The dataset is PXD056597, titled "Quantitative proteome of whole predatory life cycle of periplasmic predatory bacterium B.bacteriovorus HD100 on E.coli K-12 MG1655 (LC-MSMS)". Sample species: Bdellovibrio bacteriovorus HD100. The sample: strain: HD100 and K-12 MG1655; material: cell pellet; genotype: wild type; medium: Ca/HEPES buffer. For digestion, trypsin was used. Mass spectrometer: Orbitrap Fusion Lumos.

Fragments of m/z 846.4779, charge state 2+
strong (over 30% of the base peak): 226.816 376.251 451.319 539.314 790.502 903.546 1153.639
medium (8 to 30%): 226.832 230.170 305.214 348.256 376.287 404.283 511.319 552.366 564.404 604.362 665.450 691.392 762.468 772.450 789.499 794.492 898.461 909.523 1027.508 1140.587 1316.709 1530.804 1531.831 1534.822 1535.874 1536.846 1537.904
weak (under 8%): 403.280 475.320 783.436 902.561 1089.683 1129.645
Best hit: (+304.21)-AYPFDELTK(+304.21)
Match probability: 99%
Mods: a TMTpro tag on the N-terminus and a TMTpro tag on K9; Monoisotopic mass: 1690.9427 Da; Precursor mass error: -0.9 ppm; Matched intensity: 43%; Bond coverage: 7 of 8; Protein match: Xaa-Pro aminopeptidase (pepP, Q6MR92); Residues: 108-116; Taxon: Bdellovibrio bacteriovorus; Order not shown by the fragments: P3-F4
Fragment ions: [(305.214, "tag ion"), (348.256, "a1"), (376.251, "b1"), (451.319, "y1"), (511.319, "a2"), (539.314, "b2"), (552.366, "y2"), (665.450, "y3"), (783.436, "b4"), (794.492, "y4"), (898.461, "b5"), (909.523, "y5"), (1027.508, "b6"), (1140.587, "b7"), (1153.639, "y7"), (1316.709, "y8")]